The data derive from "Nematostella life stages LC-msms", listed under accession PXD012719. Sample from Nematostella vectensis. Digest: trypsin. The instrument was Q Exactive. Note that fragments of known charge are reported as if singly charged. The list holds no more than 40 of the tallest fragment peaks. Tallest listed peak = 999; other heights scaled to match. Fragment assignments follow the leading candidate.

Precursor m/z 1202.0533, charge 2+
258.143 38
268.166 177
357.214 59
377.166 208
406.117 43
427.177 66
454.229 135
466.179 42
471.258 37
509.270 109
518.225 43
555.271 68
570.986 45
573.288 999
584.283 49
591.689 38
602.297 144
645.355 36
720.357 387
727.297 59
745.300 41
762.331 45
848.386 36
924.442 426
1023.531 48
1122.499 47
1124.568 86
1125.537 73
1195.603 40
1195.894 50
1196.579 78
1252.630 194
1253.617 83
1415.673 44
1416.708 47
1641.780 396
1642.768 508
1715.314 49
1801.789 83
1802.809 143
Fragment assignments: y_5+ at 573.29, y_8+ at 924.44, y_15+ at 1641.78, y_6+ at 720.36, y_3+ at 377.17, y_12+ at 1252.63, b_3-H2O+ at 268.17, b_6+ at 602.30, b_5-NH3+ at 454.23, y_10+ at 1124.57, y_16+ at 1801.79, y_5-H2O+ at 555.27, b_4+ at 357.21, b_6-H2O+ at 584.28, y_9+ at 1023.53, b_7+ at 762.33, y_13+ at 1415.67, internal PEYGA at 518.23, b_7-NH3+ at 745.30, y_11+ at 1195.60, internal TVG at 258.14, b_5+ at 471.26
Top candidate: ATIANMC[Carbamidomethyl]PEYGATVGFFPVDDK, probability 99%
Chemical formula: C107H159N25O34S2
Calculated mass: 2402.0923 Da
Matched intensity: 71%
Cleavages seen: 13 of 21
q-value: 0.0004
Taxon: Nematostella vectensis
Measured neutral mass: 2402.092 Da